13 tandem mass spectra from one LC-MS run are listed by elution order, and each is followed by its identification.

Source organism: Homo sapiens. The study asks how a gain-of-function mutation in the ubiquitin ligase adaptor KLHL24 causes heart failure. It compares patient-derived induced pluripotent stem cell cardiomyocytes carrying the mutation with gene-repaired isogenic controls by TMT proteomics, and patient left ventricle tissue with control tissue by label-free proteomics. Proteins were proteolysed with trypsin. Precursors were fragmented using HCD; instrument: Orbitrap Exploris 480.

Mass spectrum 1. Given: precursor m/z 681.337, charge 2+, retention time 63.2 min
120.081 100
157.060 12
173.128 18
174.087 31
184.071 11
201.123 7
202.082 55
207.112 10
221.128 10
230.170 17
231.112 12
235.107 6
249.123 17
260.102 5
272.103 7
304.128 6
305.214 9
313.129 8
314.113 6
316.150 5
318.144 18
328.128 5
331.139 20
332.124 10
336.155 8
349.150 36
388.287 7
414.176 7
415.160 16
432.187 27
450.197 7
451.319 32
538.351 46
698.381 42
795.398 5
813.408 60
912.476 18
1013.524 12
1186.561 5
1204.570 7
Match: NSFTVDC[Carbamidomethyl]SK[TMTpro] (confidence 99%)
Labelled peaks: imm(F) (120.081), y4 (813.408), b2 (202.082), y2 (538.351), y3 (698.381), b3 (349.150), y1 (451.319), a2 (174.087), b4-H2O (432.187), b3-H2O (331.139), TV-CO internal (173.128), y5 (912.476), SFT-H2O internal (318.144), FT internal (249.123), y6 (1013.524), FT-H2O internal (231.112), b2-H2O (184.071), b3-NH3 (332.124), FT-CO internal (221.128), SF-CO internal (207.112), whole tag (305.214), SFT internal (336.155), b4 (450.197), TV internal (201.123), SF internal (235.107), TVD internal (316.150), y4-H2O (795.398)

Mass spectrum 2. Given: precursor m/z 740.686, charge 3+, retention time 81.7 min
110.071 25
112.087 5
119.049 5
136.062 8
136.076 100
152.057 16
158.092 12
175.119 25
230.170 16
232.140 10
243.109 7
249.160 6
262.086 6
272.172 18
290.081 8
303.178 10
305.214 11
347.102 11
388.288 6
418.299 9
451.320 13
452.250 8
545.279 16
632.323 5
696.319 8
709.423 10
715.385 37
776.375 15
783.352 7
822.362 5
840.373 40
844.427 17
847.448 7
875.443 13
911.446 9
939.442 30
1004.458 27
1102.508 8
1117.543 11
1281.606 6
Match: [TMTpro]-M[Oxidation]EDSGVYLC[Carbamidomethyl]EGINQAGR isolated at M+1 (confidence 99%)
Labelled peaks: imm(Y) (136.076), b5 (840.373), y7 (715.385), b6 (939.442), y9 (1004.458), y1 (175.119), y8 (844.427), y5 (545.279), b5-CH4SO (776.375), b6-CH4SO (875.443), y1-NH3 (158.092), whole tag (305.214), y10 (1117.543), C[Carbamidomethyl]EG internal (347.102), y3 (303.178), y2 (232.140), a6 (911.446), b7 (1102.508), b3 (696.319), b1 (452.250), C[Carbamidomethyl]E internal (290.081), NQ internal (243.109), b4 (783.352), C[Carbamidomethyl]E-CO internal (262.086), imm(R-NH3) (112.087), b5-H2O (822.362), b3-CH4SO (632.323)

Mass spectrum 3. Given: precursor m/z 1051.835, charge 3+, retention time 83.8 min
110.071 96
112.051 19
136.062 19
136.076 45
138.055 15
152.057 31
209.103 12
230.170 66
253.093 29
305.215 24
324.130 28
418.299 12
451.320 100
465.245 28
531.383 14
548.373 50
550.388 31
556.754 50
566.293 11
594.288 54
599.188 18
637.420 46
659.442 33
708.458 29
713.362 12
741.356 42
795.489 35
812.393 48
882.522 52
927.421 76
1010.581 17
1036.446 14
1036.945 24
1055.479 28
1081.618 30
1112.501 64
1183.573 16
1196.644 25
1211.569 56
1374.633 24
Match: [TMTpro]-C[Carbamidomethyl]EFADQGVYVC[Carbamidomethyl]DAHDAQSSASVK[TMTpro] isolated at M+1 (confidence 99%)
Labelled peaks: y1 (451.320), imm(H) (110.071), b5 (927.421), b7 (1112.501), b8 (1211.569), b2 (594.288), y6 (882.522), b4 (812.393), y3 (637.420), imm(Y) (136.076), b3 (741.356), y5 (795.489), y2 (550.388), y8 (1081.618), HD internal (253.093), y4 (708.458), DAH internal (324.130), b6 (1055.479), b1 (465.245), y9 (1196.644), b9 (1374.633), whole tag (305.215), b15 2+ isotope (1036.945), y7 (1010.581), a8 (1183.573), b15 2+ (1036.446), a3 (713.362), AH internal (209.103), a2 (566.293)

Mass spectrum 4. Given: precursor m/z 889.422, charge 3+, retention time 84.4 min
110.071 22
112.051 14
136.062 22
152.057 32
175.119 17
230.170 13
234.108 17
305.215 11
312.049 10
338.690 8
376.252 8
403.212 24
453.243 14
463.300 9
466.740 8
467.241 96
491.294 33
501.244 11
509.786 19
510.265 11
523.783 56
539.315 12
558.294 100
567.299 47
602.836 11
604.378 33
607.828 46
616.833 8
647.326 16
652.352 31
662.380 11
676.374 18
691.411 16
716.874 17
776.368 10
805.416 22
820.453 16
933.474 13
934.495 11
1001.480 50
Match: [TMTpro]-WISENQDSADVDPQEHSFTR isolated at M+1 (confidence 99%)
Labelled peaks: y8 (1001.480), b1 (491.294), b2 (604.378), imm(H) (110.071), y1 (175.119), b3 (691.411), b4 (820.453), y5 (647.326), whole tag (305.215), y8 2+ (501.244), y4 (510.265), b5 (934.495), y6 (776.368), a1 (463.300)

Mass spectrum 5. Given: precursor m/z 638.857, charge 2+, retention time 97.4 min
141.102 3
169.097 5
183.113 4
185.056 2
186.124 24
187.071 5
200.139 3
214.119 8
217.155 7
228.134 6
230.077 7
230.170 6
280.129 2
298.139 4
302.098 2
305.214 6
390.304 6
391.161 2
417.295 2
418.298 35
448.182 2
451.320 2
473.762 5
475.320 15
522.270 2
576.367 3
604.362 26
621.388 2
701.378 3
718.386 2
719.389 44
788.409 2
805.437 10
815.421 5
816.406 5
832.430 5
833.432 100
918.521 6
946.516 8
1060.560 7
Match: [TMTpro]-LGEDNINVV (confidence 99%)
Labelled peaks: b5 (833.432), b4 (719.389), b1 (418.298), b3 (604.362), NV-CO internal (186.124), b2 (475.320), a5 (805.437), NV internal (214.119), b6 (946.516), b7 (1060.560), DN internal (230.077), y2 (217.155), whole tag (305.214), a1 (390.304), a6 (918.521), NI internal (228.134), b5-H2O (815.421), b5-NH3 (816.406), GE internal (187.071), a3 (576.367), b4-H2O (701.378), NI-CO internal (200.139), GED internal (302.098)

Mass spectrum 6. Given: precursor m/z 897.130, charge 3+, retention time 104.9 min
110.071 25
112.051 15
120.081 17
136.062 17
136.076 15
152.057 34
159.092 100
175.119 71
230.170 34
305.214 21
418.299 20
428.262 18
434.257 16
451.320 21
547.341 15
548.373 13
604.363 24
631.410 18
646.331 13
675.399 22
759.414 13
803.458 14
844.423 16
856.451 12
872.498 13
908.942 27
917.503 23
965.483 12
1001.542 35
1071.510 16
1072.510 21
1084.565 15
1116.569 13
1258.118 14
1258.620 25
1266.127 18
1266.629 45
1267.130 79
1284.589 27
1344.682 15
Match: [TMTpro]-EIHQFNRDVEDEILWVGER isolated at M+1 (confidence 98%)
Labelled peaks: imm(W) (159.092), y1 (175.119), y8 (1001.542), b12 2+ (908.942), imm(H) (110.071), whole tag (305.214), imm(F) (120.081), b1 (434.257), b11 2+ (844.423), b2 (547.341), p 2+ (1344.682), y7 (872.498), y6 (759.414), y5 (646.331), y9 (1116.569), b13 2+ (965.483)

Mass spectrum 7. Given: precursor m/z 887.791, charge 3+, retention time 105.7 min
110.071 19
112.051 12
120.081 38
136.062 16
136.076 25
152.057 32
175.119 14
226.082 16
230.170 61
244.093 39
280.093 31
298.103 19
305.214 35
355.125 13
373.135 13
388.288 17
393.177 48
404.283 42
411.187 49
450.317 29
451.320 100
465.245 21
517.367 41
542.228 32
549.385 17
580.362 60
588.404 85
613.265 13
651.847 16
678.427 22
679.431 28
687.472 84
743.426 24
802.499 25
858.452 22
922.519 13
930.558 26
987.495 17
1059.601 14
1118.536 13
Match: [TMTpro]-VLAVN[Deamidated]QENEQLMEDYEK[TMTpro] (confidence 99%)
Labelled peaks: y1 (451.320), b3 (588.404), b4 (687.472), y2 (580.362), b1 (404.283), b2 (517.367), N[Deamidated]Q internal (244.093), whole tag (305.214), b6 (930.558), b5 (802.499), imm(Y) (136.076), y3 (743.426), y4 (858.452), y5 (987.495), b7 (1059.601), y6 (1118.536), N[Deamidated]QE internal (373.135), N[Deamidated]QE-H2O internal (355.125)

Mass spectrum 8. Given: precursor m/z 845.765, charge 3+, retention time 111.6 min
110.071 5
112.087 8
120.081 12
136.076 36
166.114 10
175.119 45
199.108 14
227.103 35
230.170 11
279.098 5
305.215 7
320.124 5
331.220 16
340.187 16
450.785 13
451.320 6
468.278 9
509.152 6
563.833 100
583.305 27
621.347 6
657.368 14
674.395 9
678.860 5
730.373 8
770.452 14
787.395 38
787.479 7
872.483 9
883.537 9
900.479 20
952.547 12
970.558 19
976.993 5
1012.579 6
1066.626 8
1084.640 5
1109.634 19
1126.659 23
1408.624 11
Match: [TMTpro]-YDFGIYDDDPEIITLERR isolated at M+1 (confidence 99%)
Labelled peaks: y9 2+ (563.833), y1 (175.119), b4 (787.395), imm(Y) (136.076), PE internal (227.103), b2 (583.305), y9 (1126.659), b5 (900.479), y9-NH3 (1109.634), PEI internal (340.187), y2 (331.220), PE-CO internal (199.108), y5-NH3 (657.368), y6-NH3 (770.452), y7 2+ (450.785), imm(F) (120.081), b9 (1408.624), y2 2+ (166.114), b1 (468.278), a5 (872.483), y7-NH3 (883.537), y5 (674.395), b3 (730.373), imm(R-NH3) (112.087), y6 (787.479), whole tag (305.215), y10 2+ (621.347), y8-NH3 (1012.579), YDDD internal (509.152), YD internal (279.098), DFG internal (320.124), y11 2+ (678.860)

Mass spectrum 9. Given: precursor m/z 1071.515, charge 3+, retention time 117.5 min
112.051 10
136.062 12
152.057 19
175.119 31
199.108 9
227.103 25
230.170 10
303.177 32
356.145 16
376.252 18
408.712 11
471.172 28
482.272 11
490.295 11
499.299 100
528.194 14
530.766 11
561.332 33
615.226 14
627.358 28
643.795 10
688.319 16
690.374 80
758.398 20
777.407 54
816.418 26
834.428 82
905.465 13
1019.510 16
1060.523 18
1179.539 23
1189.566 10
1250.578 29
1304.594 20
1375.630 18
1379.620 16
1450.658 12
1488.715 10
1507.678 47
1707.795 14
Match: [TMTpro]-AGGAESGP[Oxidation]EEDALSLGAEAC[Carbamidomethyl]NFMQPVGAR isolated at M+1 (confidence 90%)
Labelled peaks: y5 (499.299), b7 (834.428), b5 (690.374), b6 (777.407), y14 (1507.678), b4 (561.332), y3 (303.177), y1 (175.119), y11 (1250.578), y6 (627.358), b7-H2O (816.418), y10 (1179.539), y7 (758.398), b1 (376.252), y12 (1379.620), y9 (1019.510), y16 (1707.795), y8 (905.465), y13 (1450.658), b3 (490.295), y5-NH3 (482.272)

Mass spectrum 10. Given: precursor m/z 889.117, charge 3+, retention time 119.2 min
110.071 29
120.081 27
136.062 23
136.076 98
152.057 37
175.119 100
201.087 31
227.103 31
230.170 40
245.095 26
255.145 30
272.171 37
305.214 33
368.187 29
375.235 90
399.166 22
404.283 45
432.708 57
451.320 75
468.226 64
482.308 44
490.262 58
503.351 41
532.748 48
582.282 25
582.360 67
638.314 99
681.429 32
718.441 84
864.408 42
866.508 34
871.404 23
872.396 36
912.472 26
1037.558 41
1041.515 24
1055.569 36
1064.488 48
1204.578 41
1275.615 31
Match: [TMTpro]-AM[Oxidation]DPEAEVLLAYEMNGQPLPR isolated at M+1 (confidence 99%)
Labelled peaks: y1 (175.119), b3 (638.314), imm(Y) (136.076), b7 (1064.488), y4 (482.308), b5 (864.408), y10 (1204.578), y2 (272.171), whole tag (305.214), y11 (1275.615), y2-NH3 (255.145), y8 (912.472), y9 (1041.515)

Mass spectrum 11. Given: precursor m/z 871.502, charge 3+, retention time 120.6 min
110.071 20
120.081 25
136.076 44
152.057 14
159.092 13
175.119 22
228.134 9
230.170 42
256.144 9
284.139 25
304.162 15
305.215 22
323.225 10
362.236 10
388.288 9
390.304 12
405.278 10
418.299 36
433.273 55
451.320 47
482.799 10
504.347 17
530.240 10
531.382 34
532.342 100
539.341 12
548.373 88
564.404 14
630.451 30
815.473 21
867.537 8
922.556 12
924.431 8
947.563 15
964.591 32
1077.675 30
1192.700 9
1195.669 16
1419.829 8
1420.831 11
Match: [TMTpro]-GAVPWYTINLDLPPYK[TMTpro]R isolated at M+1 (confidence 99%)
Labelled peaks: b3 (532.342), b2 (433.273), imm(Y) (136.076), y5 (964.591), y6 (1077.675), PW internal (284.139), whole tag (305.215), y1 (175.119), b5 (815.473), a3 (504.347), y5-NH3 (947.563), imm(W) (159.092), y6 2+ (539.341), y9 isotope (1420.831), a2 (405.278), b1 (362.236), y5 2+ (482.799), PW-CO internal (256.144), y7 (1192.700), IN internal (228.134), y4 (867.537), y9 (1419.829)

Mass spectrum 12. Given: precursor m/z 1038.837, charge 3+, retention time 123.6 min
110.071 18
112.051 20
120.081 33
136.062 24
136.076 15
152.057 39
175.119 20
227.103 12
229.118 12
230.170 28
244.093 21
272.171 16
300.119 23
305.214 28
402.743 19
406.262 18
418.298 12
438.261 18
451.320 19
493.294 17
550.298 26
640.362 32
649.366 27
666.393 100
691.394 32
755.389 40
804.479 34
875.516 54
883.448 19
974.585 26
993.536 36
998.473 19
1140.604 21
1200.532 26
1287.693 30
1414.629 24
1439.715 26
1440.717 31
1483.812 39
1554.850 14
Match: [TMTpro]-TSFDQDSDVDIFPSDFPTEPPSLPR isolated at M+1 (confidence 99%)
Labelled peaks: y6 (666.393), b4 (755.389), y9 (993.536), imm(F) (120.081), b3 (640.362), y13 isotope (1440.717), whole tag (305.214), y6-NH3 (649.366), b8 (1200.532), y13 (1439.715), b10 (1414.629), PSD internal (300.119), y10 (1140.604), DQ internal (244.093), y1 (175.119), b6 (998.473), b5 (883.448), b1 (406.262), b2 (493.294), y2 (272.171), DI internal (229.118), EP internal (227.103)

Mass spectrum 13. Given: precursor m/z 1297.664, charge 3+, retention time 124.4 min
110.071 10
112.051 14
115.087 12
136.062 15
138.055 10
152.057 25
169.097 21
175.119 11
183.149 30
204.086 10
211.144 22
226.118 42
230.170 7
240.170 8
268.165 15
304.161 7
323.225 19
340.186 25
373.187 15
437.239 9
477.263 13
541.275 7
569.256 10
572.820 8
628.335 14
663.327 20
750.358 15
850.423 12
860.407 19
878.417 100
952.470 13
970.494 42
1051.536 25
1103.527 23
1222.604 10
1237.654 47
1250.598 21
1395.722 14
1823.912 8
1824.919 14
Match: [TMTpro]-GDGESQPQFPAVPLEPLPTTEGTPGLPLQQAEER isolated at M+1 (confidence 90%)
Labelled peaks: b6 (878.417), y11 (1237.654), y8 (970.494), QP internal (226.118), PL-CO internal (183.149), PLE internal (340.186), b8 (1103.527), PL internal (211.144), b9 (1250.598), PA internal (169.097), b4 (663.327), b6-H2O (860.407), PQF internal (373.187), b5 (750.358), PAV internal (268.165), y13 (1395.722), y17 isotope (1824.919), b2 (477.263), a6 (850.423), y1 (175.119), a9 (1222.604), PLEP internal (437.239), y17 (1823.912), y2 (304.161), PQFPA internal (541.275)